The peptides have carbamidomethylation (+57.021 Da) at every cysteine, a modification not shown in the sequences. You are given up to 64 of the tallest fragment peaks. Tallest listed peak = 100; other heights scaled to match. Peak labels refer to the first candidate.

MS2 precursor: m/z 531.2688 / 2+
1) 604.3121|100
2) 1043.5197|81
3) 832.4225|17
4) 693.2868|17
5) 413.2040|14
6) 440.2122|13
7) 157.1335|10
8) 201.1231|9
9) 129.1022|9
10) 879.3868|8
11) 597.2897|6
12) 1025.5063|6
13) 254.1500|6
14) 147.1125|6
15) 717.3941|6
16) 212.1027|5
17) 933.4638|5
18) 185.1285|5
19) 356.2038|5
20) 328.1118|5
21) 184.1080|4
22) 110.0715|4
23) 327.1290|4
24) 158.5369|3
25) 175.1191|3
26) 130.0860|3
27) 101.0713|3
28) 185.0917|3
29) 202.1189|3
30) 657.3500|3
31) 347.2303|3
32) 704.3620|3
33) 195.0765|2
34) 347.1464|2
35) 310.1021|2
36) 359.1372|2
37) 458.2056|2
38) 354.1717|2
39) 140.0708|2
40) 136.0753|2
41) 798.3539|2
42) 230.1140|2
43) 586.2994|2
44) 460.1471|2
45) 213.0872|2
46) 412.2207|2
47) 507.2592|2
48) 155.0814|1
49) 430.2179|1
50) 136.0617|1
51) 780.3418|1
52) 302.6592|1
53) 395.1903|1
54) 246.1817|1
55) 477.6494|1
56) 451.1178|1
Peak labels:
147.11	y1
246.18	y2
347.23	y3
507.26	y4
604.31	y5
302.66	y5++
717.39	y6
832.42	y7
933.46	y8
230.11	b2
129.10	y1-H2O
130.09	y1-NH3
586.30	y5-H2O
212.10	b2-H2O
213.09	b2-NH3
327.13	b3-H2O
328.11	b3-NH3
440.21	b4-H2O
798.35	b7-H2O
101.07	a1
202.12	a2
201.12	internal TV
359.14	internal PCT
458.21	internal PCTV
Ranked matches:
#1 QTDIPCTVK, 0.99
Mods: only the fixed ones
Elemental formula: C44H76N12O16S
Theoretical neutral mass: 1060.5223 Da
Matched intensity: 50%
Backbone bonds with an ion: 8 of 8
Protein's organism: Escherichia coli
Residues the ladder does not order: none

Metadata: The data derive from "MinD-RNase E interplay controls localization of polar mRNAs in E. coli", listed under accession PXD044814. The sample is from Escherichia coli. The sample: strain: chi1488 (minicell-producing); material: minicells (cell poles); extract: anti-GFP pull-down of MS2-GFP-bound RNA, on-bead tryptic digest. The protein sample was treated with trypsin for digestion. Measured on Q Exactive Plus. Charge deconvolution was applied to those fragments whose charge was readable.